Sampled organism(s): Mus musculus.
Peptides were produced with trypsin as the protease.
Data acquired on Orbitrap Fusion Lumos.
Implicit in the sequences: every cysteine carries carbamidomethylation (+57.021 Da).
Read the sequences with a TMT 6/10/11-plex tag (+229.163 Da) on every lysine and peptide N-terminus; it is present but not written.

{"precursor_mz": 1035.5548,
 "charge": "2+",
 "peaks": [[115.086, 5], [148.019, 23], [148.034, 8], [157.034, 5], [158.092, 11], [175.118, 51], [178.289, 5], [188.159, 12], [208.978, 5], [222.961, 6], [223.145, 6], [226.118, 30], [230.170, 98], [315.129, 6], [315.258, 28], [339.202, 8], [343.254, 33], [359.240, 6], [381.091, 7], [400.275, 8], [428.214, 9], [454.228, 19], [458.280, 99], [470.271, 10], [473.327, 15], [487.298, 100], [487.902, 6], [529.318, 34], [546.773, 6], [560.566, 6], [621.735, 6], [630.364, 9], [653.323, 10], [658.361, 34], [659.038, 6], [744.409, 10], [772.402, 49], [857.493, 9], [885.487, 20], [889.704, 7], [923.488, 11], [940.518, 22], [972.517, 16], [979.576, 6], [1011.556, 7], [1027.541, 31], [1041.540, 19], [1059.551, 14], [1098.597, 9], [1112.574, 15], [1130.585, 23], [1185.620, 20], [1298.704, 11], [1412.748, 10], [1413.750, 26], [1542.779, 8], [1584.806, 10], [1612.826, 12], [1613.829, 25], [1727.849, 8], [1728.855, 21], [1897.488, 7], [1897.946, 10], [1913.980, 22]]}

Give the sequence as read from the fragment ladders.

Precursor record: m/z 1035.5548 | charge 2+ | neutral mass 2069.095 Da.

y series | from C-terminus | start H2O + H+ (19.018):
y1 175.118: +156.100 = R
y3 359.240: +184.122 = perhaps A + L/I (order unknown)
y4 487.298: +128.058 = Q
y? 940.518: +453.220 = an unresolved gap
y? 1011.556: +71.038 = A
y? 1098.597: +87.041 = S
y? 1185.620: +87.023 = S
y? 1298.704: +113.084 = L/I
y? 1412.748: +114.044 = N
y? 1612.826: +200.078 = perhaps A + E (order unknown)
y? 1727.849: +115.023 = D
What remains between the final y ion and the whole peptide (MH+)? 342.25 = L/I with the terminal +229.16

b series, reading in from the N-terminus, initial value a proton (1.007):
b1 343.254: +342.247 = L/I with the terminal +229.16
b2 458.280: +115.026 = D
b3 529.318: +71.038 = A
b4 658.361: +129.043 = E
b5 772.402: +114.041 = N
b6 885.487: +113.085 = L/I
b7 972.517: +87.030 = S
b8 1059.551: +87.034 = S
b9 1130.585: +71.034 = A

Sequence with mass gaps: LDAENLSSA{453.220}Q{184.122}R. Mass does not tell L from I, so L stands for either.

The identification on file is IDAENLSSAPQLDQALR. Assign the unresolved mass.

453.220 Da is PQLD, whose residues add up to 453.222.
184.122 Da is AL, whose residues add up to 184.121.
Total: 2069.096 Da calculated, 2069.095 Da from the precursor.

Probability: 99%
What each peak is:
* 158.092 = y1-NH3+
* 175.118 = y1+
* 226.118 = PQ internal
* 230.170 = cleaved tag
* 315.129 = AEN internal
* 315.258 = a1+
* 339.202 = PQL internal
* 343.254 = b1+
* 359.240 = y3+
* 428.214 = AENL internal
* 454.228 = PQLD internal
* 458.280 = b2+
* 470.271 = y4-NH3+
* 487.298 = y4+
* 529.318 = b3+
* 630.364 = a4+
* 653.323 = PQLDQA internal
* 658.361 = b4+
* 744.409 = a5+
* 772.402 = b5+
* 857.493 = a6+
* 885.487 = b6+
* 923.488 = y8-NH3+
* 940.518 = y8+
* 972.517 = b7+
* 1011.556 = y9+
* 1041.540 = b8-H2O+
* 1059.551 = b8+
* 1098.597 = y10+
* 1112.574 = b9-H2O+
* 1130.585 = b9+
* 1185.620 = y11+
* 1298.704 = y12+
* 1412.748 = y13+
* 1612.826 = y15+
* 1727.849 = y16+